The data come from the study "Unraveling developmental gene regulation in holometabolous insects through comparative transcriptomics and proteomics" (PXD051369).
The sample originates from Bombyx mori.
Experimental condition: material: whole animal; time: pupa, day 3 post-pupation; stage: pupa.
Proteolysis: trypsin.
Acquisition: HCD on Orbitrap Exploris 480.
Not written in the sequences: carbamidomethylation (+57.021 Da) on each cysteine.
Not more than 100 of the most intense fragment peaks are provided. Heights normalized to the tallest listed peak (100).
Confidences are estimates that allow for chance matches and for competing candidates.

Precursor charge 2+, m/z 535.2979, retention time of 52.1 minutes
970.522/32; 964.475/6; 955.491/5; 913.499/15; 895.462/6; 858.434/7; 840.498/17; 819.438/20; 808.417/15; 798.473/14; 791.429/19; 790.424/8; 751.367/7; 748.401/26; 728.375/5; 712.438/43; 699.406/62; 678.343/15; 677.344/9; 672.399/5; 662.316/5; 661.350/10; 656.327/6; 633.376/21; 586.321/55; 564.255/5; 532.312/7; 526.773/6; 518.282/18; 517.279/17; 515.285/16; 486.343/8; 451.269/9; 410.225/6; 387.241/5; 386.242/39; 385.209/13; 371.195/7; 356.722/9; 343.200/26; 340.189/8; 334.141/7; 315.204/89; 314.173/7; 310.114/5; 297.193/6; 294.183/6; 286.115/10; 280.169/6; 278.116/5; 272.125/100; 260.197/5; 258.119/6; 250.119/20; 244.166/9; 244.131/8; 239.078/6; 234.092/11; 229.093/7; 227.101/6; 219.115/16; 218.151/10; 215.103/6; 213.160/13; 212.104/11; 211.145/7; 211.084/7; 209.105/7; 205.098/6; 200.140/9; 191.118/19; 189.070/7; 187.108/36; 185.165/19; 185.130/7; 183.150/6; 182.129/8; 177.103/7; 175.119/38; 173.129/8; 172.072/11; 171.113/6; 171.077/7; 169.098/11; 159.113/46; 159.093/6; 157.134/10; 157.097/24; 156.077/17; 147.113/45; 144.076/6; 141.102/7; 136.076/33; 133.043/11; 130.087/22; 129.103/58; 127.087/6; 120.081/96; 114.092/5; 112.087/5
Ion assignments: y1 +K at 147.113; y2 +A at 218.151; y3 +P at 315.204; y4 +A at 386.242; y5 +E at 515.285; y6 +A at 586.321; y7 +L at 699.406; y8 +V at 798.473; y9 +D at 913.499; y10 +G at 970.522; b2 +VG at 157.097; b3 +D at 272.125; b4 +V at 371.195; y1-NH3 at 130.087; y2-H2O at 200.140; y3-H2O at 297.193; a2 at 129.103; a3 at 244.131; a4 at 343.200; internal LAE at 314.173; internal GDVL at 385.209
Proposed peptide: VGDVLAEAPAK
ID confidence: firm, 99%
Modified residues: none
Elemental formula: C47H80N12O16
Monoisotopic mass: 1068.5815 Da
Precursor error: -0.3 ppm
Bonds covered: 10 of 10
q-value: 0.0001